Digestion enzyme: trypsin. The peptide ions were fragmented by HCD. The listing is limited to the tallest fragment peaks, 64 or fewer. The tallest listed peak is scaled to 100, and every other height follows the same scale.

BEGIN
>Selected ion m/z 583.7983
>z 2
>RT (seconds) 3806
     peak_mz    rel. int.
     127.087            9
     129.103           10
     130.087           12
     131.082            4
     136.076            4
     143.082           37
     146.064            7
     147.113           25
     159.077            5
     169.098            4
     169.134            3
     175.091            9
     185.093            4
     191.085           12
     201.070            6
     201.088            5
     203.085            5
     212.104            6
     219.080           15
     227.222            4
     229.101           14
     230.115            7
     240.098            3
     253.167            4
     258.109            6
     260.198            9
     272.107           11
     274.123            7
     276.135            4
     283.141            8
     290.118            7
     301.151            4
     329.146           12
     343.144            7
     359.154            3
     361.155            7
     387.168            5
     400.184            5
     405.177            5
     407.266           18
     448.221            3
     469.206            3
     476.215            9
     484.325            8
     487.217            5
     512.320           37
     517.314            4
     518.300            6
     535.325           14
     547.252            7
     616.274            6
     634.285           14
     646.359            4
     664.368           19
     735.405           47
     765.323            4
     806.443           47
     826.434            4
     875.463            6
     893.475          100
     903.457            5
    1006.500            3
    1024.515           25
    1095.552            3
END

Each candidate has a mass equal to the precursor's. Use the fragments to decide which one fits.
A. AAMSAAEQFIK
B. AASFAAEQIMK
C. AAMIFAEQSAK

A

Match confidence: 99%
Fragment assignments:
129.103 → y1-H2O
130.087 → y1-NH3
131.082 → int. SA-CO
143.082 → b2
147.113 → y1
159.077 → int. SA
175.091 → int. AM-CO
191.085 → int. MS-CO
201.070 → int. MS-H2O
201.088 → int. AE
203.085 → int. AM
212.104 → int. SAA-H2O
219.080 → int. MS
230.115 → int. SAA
240.098 → int. EQ-H2O
258.109 → int. EQ
260.198 → y2
272.107 → int. AMS-H2O
274.123 → b3
276.135 → int. QF
290.118 → int. AMS
329.146 → int. AEQ
343.144 → b4-H2O
359.154 → int. SAAE
361.155 → b4
387.168 → int. EQF-H2O
400.184 → int. AAEQ
405.177 → int. EQF
407.266 → y3
476.215 → int. AEQF
517.314 → y4-H2O
518.300 → y4-NH3
535.325 → y4
646.359 → y5-H2O
664.368 → y5
735.405 → y6
806.443 → y7
875.463 → y8-H2O
893.475 → y8
1006.500 → y9-H2O
1024.515 → y9
1095.552 → y10